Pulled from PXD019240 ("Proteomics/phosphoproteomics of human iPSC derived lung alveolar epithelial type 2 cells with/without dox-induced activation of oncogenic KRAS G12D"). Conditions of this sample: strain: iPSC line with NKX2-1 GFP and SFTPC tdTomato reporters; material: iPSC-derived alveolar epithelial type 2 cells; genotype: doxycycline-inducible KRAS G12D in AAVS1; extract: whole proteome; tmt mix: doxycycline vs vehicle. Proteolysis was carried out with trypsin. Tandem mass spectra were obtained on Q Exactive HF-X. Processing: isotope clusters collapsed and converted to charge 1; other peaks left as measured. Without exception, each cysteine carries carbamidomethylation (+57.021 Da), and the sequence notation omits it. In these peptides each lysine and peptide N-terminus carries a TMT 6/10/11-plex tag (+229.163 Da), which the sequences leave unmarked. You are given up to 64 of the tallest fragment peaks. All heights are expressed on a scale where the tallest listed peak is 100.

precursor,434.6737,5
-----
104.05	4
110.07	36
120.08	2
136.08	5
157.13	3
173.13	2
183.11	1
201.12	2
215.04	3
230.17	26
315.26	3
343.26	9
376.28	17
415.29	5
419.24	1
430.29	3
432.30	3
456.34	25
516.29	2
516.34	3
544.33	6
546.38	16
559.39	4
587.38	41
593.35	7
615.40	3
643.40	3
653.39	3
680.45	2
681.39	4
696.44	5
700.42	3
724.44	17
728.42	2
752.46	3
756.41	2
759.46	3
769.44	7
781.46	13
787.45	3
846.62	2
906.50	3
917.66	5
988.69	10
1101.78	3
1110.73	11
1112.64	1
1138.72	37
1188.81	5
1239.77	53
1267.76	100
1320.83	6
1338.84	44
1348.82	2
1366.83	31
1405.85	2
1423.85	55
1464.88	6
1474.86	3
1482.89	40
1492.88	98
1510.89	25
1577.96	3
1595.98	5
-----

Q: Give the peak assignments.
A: {"104.05": "imm M", "110.07": "imm H", "173.13": "SI-CO internal", "183.11": "SI-H2O internal", "201.12": "SI internal", "230.17": "cleaved tag", "315.26": "a1", "343.26": "b1", "376.28": "y1", "415.29": "y2-H2O", "456.34": "b2", "544.33": "GKE internal", "546.38": "y3", "559.39": "a3", "587.38": "b3", "643.40": "GKEV internal", "681.39": "HGKE internal", "696.44": "a4", "724.44": "b4", "781.46": "b5", "1110.73": "a6", "1138.72": "b6", "1239.77": "a7", "1267.76": "b7", "1338.84": "a8", "1348.82": "b8-H2O", "1366.83": "b8", "1405.85": "b9-H2O", "1423.85": "b9", "1482.89": "a10", "1492.88": "b10-H2O", "1510.89": "b10"}

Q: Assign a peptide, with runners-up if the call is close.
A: LLMHGKEVGSIIGK 0.99

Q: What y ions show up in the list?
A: y1 and y3.

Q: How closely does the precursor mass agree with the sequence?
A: That is an error of -0.1 ppm, since the calculated m/z is 434.6737.

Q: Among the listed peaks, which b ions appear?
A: b1, b2, b3, b4, b5, b6, b7, b8, b9 and b10.